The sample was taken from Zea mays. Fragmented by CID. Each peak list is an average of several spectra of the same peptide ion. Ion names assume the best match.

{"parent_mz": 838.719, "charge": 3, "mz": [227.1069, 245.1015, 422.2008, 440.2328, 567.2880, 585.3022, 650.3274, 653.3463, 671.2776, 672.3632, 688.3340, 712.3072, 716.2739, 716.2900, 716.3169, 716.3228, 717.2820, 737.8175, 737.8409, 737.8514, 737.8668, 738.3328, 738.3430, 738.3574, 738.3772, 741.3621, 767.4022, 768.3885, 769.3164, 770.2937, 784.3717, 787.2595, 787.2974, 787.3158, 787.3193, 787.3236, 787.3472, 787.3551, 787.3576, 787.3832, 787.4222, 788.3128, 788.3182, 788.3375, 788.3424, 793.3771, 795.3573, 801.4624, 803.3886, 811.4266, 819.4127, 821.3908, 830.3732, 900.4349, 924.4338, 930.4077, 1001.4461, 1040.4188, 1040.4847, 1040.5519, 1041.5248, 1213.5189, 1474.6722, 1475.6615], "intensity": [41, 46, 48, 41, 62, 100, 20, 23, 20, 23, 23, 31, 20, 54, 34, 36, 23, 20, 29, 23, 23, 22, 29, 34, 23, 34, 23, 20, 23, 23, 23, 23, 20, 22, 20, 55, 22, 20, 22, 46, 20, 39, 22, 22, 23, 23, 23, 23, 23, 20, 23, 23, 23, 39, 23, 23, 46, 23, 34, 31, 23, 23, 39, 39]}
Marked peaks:
m/z 716.2900: y6
m/z 787.3236: y7
m/z 900.4349: y8
m/z 1001.4461: y9
m/z 1474.6722: y13
m/z 737.8175: y13(2+)
m/z 585.3022: b5
m/z 811.4266: b7
m/z 1040.4847: b9
m/z 769.3164: y7-H2O
m/z 770.2937: y7-NH3
m/z 1213.5189: y11-NH3
m/z 440.2328: b4-NH3
m/z 567.2880: b5-H2O
m/z 793.3771: b7-H2O
m/z 688.3340: int(PM[Oxidation]QTTL)
m/z 717.2820: y6+i
m/z 1475.6615: y13+i
Candidate: QQTVQPETQPM[Oxidation]QTTLASTEDQH, good, 90%
Molecular formula: C102H164N30O42S
Share of listed intensity explained: 36%
Backbone bonds with an ion: 7 of 21
Order not fixed by the main ion series: Q1-Q5, P6-E7, T8-Q9, P10-T13, S17-H22